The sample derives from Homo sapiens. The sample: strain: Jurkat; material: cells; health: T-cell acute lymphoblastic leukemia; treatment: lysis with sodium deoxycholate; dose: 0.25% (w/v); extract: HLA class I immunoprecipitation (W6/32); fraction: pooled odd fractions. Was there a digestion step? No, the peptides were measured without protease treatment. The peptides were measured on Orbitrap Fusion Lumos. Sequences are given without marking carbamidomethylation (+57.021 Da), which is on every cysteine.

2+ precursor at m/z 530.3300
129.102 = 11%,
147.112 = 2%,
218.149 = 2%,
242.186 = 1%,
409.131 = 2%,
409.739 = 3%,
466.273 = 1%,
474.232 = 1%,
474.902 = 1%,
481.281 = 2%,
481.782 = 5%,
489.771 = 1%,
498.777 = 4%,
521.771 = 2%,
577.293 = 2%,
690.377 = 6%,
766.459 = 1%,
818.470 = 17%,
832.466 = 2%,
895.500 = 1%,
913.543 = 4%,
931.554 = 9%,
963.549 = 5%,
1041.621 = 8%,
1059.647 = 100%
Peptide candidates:
1. KIKLSNGTAK: 0.99
Calculated mass: 1058.6448 Da; Mass error: +0.6 ppm; Bonds covered: 6 of 9; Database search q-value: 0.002; Species: Homo sapiens; Measured neutral mass: 1058.645 Da; Residues the ladder does not order: S5-T8
Peak labels:
129.10 y1-H2O
147.11 y1
218.15 y2
242.19 b2
409.74 y8(2+)
577.29 y6
690.38 y7
818.47 y8
913.54 b9
931.55 y9
1059.65 prec